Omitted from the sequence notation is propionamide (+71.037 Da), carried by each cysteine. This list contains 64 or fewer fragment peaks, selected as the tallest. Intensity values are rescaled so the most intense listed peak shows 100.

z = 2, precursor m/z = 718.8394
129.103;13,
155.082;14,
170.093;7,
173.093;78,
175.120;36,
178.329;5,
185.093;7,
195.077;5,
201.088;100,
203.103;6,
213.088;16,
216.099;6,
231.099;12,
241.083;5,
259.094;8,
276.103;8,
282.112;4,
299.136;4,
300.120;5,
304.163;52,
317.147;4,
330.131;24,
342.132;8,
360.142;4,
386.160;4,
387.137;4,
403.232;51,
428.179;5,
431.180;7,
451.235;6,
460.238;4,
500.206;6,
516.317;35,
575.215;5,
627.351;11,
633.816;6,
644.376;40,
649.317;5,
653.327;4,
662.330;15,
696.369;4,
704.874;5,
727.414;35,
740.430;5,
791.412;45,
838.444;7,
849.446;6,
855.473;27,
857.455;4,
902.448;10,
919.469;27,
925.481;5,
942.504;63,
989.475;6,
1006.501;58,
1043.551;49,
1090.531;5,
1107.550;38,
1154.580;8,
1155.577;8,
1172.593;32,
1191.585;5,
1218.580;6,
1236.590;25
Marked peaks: y1 175.120; y2 304.163; y3 403.232; y4 516.317; y5 644.376; y6 791.412; y7 919.469; y7(2+) 460.238; y8 1006.501; y9 1107.550; y10 1236.590; b2 201.088; b3 330.131; b4 431.180; y5-NH3 627.351; y6-CH4SO 727.414; y7-CH4SO 855.473; y7-NH3 902.448; y7-H2O(2+) 451.235; y8-CH4SO 942.504; y8-NH3 989.475; y9-CH4SO 1043.551; y9-NH3 1090.531; y10-CH4SO 1172.593; y10-H2O 1218.580; b5-H2O 500.206; a2 173.093; int ET-CO 203.103; int ET-H2O 213.088; int SQ 216.099; int ET 231.099; int EE-H2O 241.083; int EE 259.094; int QM[Oxidation] 276.103; int TSQ-H2O 299.136; int TSQ 317.147; int EET-H2O 342.132; int EET 360.142
Best candidate: AEETSQM[Oxidation]QLVER - very high
PTMs: oxidation on M7 | Chemical formula: C57H97N17O24S | Calculated monoisotopic mass: 1435.6613 Da | Error: +2.0 ppm | Cleavages seen: 10 of 11 | Observed mass: 1435.664 Da | Order not fixed by the main ion series: A1-E2

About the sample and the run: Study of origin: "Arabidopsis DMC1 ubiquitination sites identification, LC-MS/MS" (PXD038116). The sample: organism: Arabidopsis thaliana; material: recombinant DMC1 protein purified from Escherichia coli; treatment: in vitro ubiquitination assay. Proteins were subjected to digestion with trypsin. What were the spectra measured on? Orbitrap Fusion Lumos.